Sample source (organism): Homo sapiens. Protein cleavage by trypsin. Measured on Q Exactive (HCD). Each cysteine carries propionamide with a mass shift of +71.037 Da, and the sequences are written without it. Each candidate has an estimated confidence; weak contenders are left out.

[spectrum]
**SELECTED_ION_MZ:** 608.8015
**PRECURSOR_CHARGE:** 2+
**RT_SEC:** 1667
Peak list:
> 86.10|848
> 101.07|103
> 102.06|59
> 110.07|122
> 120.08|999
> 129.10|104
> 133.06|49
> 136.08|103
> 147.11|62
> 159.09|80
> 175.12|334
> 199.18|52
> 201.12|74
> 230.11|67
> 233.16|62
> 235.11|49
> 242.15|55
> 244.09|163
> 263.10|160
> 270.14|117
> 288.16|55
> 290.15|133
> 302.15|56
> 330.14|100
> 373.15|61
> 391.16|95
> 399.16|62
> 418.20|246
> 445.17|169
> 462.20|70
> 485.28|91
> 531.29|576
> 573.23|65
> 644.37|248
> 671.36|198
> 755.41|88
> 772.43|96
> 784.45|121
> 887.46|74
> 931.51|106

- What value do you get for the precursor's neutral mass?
  1215.588 Da; that is (m/z − 1.00728) times 2.

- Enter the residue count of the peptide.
  10 residues long.

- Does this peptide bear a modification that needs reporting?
  Yes, this peptide carries cyclisation to pyroglutamate on the N-terminus.

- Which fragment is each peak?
  immonium L/I at 86.10, immonium Q at 101.07, immonium F at 120.08, y(1) at 175.12, internal FD-CO at 235.11, internal QI at 242.15, internal DQ at 244.09, internal FD at 263.10, y(2) at 290.15, a(3) at 302.15, b(3) at 330.14, internal FDQ at 391.16, y(3) at 418.20, b(4) at 445.17, internal AFDQ at 462.20, y(4) at 531.29, b(5) at 573.23, y(5) at 644.37, y(6)-NH3 at 755.41, y(6) at 772.43, y(7) at 887.46

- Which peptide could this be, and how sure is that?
  (-17.03)-QAFDQILQDR (0.99)

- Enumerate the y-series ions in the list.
  y1, y2, y3, y4, y5, y6 and y7.